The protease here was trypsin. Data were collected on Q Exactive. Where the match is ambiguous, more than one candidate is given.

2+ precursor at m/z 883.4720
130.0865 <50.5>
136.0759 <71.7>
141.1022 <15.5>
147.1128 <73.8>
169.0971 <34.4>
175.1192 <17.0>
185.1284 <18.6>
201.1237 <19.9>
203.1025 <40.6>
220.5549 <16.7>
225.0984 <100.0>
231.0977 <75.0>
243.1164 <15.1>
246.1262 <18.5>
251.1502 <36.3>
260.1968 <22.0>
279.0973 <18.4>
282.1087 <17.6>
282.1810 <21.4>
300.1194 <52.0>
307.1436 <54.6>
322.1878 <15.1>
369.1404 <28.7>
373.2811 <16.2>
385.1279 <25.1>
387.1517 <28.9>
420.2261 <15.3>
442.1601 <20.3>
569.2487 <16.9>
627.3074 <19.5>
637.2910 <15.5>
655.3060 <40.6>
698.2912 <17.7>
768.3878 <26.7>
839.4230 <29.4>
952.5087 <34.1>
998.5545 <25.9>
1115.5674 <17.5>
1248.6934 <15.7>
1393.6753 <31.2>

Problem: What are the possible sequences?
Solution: TESSIHLALYYDLIK, almost certain

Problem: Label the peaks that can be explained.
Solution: 147.1128 = y1 +K; 260.1968 = y2 +I; 373.2811 = y3 +L; 998.5545 = y8; 1248.6934 = y10 +HL; 231.0977 = b2 +TE; 655.3060 = b6; 768.3878 = b7 +L; 839.4230 = b8 +A; 952.5087 = b9 +L; 1115.5674 = b10 +Y; 130.0865 = y1-17; 300.1194 = b3-18; 387.1517 = b4-18; 637.2910 = b6-18; 203.1025 = a2; 627.3074 = a6; 185.1284 = internal LA; 201.1237 = internal SI; 251.1502 = internal IH; 279.0973 = internal YD; 322.1878 = internal HLA; 442.1601 = internal YYD; 136.0759 = imm. Y

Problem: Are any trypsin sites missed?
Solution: None were missed.

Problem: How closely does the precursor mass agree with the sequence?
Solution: Computed m/z 883.4722, giving -0.2 ppm error.

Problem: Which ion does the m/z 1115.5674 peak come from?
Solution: The peak at m/z 1115.5674 comes from b10, that is, the first 10 residues (TESSIHLALY), charge 1+.